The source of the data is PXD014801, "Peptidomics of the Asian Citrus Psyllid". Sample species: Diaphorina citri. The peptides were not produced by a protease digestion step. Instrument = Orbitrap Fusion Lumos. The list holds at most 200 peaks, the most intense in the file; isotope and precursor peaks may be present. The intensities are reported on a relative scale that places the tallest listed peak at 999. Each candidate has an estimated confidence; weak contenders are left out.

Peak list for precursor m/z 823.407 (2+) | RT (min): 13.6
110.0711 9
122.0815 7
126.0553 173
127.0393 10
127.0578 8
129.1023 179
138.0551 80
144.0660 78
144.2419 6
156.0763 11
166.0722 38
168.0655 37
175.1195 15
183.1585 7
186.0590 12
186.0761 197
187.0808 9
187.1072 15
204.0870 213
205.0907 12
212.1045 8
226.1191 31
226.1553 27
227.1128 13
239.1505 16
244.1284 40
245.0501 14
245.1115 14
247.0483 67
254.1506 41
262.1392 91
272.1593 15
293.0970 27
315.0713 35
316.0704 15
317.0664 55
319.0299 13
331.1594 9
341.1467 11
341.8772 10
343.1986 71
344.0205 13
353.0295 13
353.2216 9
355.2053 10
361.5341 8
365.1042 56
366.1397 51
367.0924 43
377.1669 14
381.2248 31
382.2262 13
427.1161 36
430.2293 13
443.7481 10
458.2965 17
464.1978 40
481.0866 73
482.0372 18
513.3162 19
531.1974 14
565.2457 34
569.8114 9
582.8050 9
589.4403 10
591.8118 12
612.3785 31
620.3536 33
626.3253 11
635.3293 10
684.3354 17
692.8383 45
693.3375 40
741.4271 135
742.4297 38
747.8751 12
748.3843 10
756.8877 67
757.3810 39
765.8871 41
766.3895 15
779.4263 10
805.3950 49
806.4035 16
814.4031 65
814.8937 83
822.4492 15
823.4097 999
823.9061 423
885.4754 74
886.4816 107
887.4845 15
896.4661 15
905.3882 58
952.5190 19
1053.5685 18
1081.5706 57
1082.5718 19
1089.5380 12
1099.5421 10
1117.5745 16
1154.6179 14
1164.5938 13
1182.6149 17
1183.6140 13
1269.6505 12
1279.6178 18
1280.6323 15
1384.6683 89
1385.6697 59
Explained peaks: 239.1505 b2-NH3; 244.1284 y2-H2O; 245.1115 y2-NH3; 262.1392 y2; 331.1594 internal-SDK; 341.1467 internal-EPN; 377.1669 y3; 464.1978 y4; 513.3162 b4; 565.2457 y5; 582.8050 b10-H2O++; 591.8118 b10++; 612.3785 b5; 626.3253 b11-H2O++; 635.3293 b11++; 684.3354 b12-NH3++; 692.8383 b12++; 693.3375 b12++ M+1; 741.4271 b6; 742.4297 b6 M+1; 747.8751 b13-H2O++; 756.8877 b13++; 814.4031 precursor-H2O++; 814.8937 precursor-NH3++; 823.4097 precursor++; 823.9061 precursor++ M+1; 905.3882 y8; 952.5190 b8; 1053.5685 a9; 1081.5706 b9; 1082.5718 b9 M+1; 1154.6179 a10; 1164.5938 b10-H2O; 1182.6149 b10; 1183.6140 b10 M+1; 1269.6505 b11; 1384.6683 b12; 1385.6697 b12 M+1
Likeliest peptide: VRKEVEPNETSDKD
Assignment confidence: 0.99
Bond coverage: 9 of 13
Taxon: Diaphorina citri
Precursor neutral mass: 1644.799 Da
Residues whose order the peaks leave open: V1-E4, P7-N8